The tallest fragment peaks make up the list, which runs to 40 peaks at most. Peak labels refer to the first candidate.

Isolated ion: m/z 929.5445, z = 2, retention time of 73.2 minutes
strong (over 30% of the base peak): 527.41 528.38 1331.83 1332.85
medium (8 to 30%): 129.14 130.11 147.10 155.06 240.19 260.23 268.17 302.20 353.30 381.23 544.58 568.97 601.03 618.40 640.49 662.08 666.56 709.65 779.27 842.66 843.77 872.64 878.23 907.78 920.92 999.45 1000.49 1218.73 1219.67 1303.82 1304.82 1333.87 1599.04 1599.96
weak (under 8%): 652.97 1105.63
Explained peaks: 147.10 y1; 260.23 y2; 527.41 y5; 640.49 y6; 779.27 y14++; 302.20 b3; 1105.63 b10; 1218.73 b11; 1331.83 b12; 666.56 b12++; 1599.04 b15; 129.14 y1-H2O; 155.06 b2-H2O; 1303.82 a12; 920.92 precursor-H2O++; 528.38 y5 iso1; 1219.67 b11 iso1; 1332.85 b12 iso1; 1599.96 b15 iso1
Possible identities:
  TAEFQVARTTLLPGLLK, probability 90%
PTMs: none
Formula: C85H144N22O24
Theoretical neutral mass: 1857.0724 Da
Bond coverage: 6 of 16
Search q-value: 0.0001
Species: Homo sapiens

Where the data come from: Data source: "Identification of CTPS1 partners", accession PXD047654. The sample material stems from Homo sapiens. The sample: strain: HEK293T; material: cells; extract: GFP-Trap immunoprecipitate, on-bead tryptic digest. Peptides were produced with trypsin as the protease. Mass spectrometer: Orbitrap Fusion. Fragmentation method: HCD. Fragment m/z values are accurate only to about 0.5.